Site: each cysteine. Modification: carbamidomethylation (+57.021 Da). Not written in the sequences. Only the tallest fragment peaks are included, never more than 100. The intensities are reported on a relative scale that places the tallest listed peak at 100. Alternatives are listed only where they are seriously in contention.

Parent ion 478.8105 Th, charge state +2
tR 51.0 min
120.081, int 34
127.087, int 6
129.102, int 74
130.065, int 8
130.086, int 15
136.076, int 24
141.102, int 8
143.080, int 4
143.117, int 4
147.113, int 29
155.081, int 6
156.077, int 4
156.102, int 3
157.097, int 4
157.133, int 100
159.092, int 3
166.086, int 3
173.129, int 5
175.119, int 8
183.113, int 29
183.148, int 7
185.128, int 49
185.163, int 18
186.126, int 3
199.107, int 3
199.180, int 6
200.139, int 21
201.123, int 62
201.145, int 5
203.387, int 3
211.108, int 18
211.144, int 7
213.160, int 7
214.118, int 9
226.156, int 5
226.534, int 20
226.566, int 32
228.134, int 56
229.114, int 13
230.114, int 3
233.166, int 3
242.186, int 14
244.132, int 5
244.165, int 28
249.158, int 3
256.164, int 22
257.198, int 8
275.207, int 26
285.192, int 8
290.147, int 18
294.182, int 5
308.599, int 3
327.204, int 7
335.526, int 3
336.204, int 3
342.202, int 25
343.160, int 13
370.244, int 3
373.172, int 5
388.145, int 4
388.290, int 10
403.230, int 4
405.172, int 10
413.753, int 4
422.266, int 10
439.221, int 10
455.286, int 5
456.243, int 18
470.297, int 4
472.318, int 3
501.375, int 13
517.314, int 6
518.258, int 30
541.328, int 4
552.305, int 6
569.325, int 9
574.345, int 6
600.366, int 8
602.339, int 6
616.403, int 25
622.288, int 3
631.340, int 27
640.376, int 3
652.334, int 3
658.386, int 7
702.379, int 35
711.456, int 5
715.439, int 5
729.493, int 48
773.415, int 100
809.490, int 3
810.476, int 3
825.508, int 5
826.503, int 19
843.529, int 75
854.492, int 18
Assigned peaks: 129.102: y1-H2O | 130.086: y1-NH3 | 147.113: y1 | 200.139: a2 | 211.108: b2-NH3 | 228.134: b2 | 257.198: y2-H2O | 275.207: y2 | 342.202: LDL internal | 343.160: NLD internal | 388.290: y3 | 413.753: y7-NH3^2 | 422.266: y7^2 | 439.221: b4-NH3 | 455.286: LDLL internal | 456.243: b4 | 470.297: prec-NH3^2 | 501.375: y4 | 552.305: b5-NH3 | 569.325: b5 | 616.403: y5 | 729.493: y6 | 826.503: y7-NH3 | 843.529: y7
Proposed peptide: INLDLLKK, possible; alternatively LNLDLLKK, possible

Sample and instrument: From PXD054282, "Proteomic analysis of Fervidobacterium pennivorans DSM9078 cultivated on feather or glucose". Source organism: Fervidobacterium pennivorans DSM 9078. Experimental condition: strain: DSM 9078; genome: CP003260. Proteins were proteolysed with trypsin. Data acquired on Orbitrap Exploris 480.